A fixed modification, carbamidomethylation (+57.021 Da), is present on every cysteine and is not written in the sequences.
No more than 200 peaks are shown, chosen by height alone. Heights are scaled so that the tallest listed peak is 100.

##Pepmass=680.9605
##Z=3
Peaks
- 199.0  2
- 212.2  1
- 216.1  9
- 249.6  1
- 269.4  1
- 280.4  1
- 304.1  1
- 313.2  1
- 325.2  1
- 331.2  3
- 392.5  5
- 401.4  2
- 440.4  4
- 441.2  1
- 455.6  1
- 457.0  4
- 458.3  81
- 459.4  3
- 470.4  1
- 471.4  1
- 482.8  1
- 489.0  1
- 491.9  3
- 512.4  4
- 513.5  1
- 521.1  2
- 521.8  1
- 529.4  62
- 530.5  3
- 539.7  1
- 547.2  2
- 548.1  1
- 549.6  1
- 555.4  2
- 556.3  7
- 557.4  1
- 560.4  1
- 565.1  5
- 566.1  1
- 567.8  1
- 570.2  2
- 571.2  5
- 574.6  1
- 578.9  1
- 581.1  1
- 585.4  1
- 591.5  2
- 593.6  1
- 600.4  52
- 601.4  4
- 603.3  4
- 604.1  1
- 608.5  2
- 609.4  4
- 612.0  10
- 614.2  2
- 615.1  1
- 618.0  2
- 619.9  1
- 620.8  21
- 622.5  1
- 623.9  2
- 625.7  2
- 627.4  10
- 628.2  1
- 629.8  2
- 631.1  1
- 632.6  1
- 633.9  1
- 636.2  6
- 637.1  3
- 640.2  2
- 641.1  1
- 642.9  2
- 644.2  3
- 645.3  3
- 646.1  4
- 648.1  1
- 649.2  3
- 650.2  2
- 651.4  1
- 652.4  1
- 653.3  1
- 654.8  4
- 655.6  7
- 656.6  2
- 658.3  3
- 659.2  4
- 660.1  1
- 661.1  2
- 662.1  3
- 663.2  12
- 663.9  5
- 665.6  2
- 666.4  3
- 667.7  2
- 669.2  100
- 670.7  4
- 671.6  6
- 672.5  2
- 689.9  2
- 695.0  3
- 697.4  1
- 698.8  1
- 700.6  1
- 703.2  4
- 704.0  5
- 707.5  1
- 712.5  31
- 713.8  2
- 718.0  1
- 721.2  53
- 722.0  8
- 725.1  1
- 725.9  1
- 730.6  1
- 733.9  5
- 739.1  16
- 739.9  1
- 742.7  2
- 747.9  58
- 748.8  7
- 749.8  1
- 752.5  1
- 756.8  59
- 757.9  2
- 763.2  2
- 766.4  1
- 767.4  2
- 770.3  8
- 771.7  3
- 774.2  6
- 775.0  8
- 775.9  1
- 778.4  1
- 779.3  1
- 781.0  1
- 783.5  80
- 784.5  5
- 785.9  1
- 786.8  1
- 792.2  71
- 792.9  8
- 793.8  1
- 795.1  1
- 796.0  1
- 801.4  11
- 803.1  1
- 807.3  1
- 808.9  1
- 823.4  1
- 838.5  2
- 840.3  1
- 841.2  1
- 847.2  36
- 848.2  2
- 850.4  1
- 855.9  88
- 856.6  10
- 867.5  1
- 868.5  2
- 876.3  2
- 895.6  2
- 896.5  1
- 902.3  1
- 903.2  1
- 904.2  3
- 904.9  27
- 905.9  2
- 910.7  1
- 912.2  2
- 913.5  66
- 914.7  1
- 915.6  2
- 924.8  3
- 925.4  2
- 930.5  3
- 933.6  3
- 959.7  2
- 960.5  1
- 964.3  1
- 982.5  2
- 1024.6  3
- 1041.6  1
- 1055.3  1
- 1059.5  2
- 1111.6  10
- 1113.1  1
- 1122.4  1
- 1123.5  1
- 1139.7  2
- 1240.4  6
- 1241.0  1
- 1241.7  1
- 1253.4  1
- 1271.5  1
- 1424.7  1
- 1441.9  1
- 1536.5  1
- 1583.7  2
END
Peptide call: NTDPARDPDEENSAAPADR (0.99)
Calculated monoisotopic mass: 2039.8781 Da; Precursor mass error: -9.0 ppm; Matched intensity: 65%; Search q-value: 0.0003; From protein: Os02g0715400 protein (Os02g0715400, Q0DY48); Protein's organism: Oryza sativa; Observed mass: 2039.860 Da
Fragment annotation: y16²⁺ (855.9) | y4 (458.3) | b15-H2O²⁺ or y8-H2O (783.5) | b15²⁺ (792.2) | y17²⁺ (913.5) | y5 (529.4) | b14²⁺ (756.8) | b14-H2O²⁺ (747.9) | b13²⁺ (721.2) | y6 (600.4) | y16-H2O²⁺ (847.2) | b13-H2O²⁺ (712.5) | y17-NH3²⁺ or y17-H2O²⁺ (904.9) | b11²⁺ (620.8) | y8 (801.4) | b11-H2O²⁺ (612.0) | a6 or y12-H2O²⁺ (627.4) | b10 (1111.6) | b2 (216.1) | b7 (770.3) | b10²⁺ (556.3) | y6+i (601.4) | y4-H2O (440.4) | y5-NH3 (512.4) | y9 (930.5) | y4+i (459.4) | b3 (331.2) | b9²⁺ (491.9) | b9 (982.5) | y4-H2O+i (441.2) | y5-NH3+i (513.5)

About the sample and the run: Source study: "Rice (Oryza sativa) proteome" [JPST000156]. Sample organism: Oryza sativa. Digestion protease: trypsin. Acquisition was done on LTQ Orbitrap. Fragment masses are of low resolution, good to about 0.5 m/z.